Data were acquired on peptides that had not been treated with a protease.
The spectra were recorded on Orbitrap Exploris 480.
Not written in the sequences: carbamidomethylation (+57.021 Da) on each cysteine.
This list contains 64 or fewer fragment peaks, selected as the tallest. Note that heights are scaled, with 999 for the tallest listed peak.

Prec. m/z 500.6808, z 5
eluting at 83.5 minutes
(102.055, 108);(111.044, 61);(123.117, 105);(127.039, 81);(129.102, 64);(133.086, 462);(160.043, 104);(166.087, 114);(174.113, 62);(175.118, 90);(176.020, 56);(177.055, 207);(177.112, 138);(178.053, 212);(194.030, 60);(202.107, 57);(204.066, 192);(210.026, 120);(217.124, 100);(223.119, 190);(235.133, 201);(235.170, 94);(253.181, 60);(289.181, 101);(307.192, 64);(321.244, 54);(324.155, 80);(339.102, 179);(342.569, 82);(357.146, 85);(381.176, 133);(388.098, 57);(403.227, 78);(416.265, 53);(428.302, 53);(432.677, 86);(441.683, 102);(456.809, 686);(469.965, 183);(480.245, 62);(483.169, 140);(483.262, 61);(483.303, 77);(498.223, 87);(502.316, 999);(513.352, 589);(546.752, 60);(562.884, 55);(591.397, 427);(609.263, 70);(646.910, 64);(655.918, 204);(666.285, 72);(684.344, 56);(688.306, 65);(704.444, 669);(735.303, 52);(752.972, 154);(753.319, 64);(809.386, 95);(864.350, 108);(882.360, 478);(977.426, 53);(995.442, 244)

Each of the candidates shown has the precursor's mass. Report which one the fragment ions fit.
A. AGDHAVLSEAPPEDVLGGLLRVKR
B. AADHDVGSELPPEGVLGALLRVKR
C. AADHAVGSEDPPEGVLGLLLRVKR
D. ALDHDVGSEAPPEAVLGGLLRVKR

Candidate B. The matched b and y ions number 1 for A, 21 for B, 1 for C and 10 for D.

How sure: confident
Peak identities: 102.06 immonium E; 175.12 y1; 324.16 PPE internal; 342.57 y9 3+; 381.18 PPEG internal; 428.30 y7 2+; 432.68 b9-H2O 2+; 441.68 b9 2+; 456.81 y8 2+; 469.97 y13 3+; 480.25 PPEGV internal; 498.22 b10 2+; 502.32 y14 3+; 513.35 y9 2+; 546.75 b11 2+; 562.88 y10 2+; 591.40 y11 2+; 609.26 b6; 646.91 y12-H2O 2+; 655.92 y12 2+; 666.29 b7; 688.31 b14 2+; 704.44 y13 2+; 735.30 b8-H2O; 752.97 y14 2+; 753.32 b8; 864.35 b9-H2O; 882.36 b9; 977.43 b10-H2O; 995.44 b10